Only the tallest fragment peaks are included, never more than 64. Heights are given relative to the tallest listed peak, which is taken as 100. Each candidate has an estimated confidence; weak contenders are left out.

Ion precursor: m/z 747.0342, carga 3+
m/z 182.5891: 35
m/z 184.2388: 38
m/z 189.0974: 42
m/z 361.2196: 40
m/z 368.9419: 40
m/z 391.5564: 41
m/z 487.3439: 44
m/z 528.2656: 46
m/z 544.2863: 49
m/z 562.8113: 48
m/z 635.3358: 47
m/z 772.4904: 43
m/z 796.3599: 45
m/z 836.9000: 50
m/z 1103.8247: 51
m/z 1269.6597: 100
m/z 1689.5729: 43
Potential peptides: {"WAGNANELNAAYAADGYARIK": 0.60, "something else": 0.40}
Precursor neutral mass: 2238.081 Da
Peak annotations:
487.34: y4
1269.66: y12
635.34: y12^2

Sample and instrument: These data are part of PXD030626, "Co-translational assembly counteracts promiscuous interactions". The material is from Saccharomyces cerevisiae. Recorded for this sample: material: affinity pull-down eluate. The sample was digested using trypsin. Instrument: Orbitrap Fusion Lumos. Fragment peaks have been charge-reduced to 1+ wherever their charge could be determined.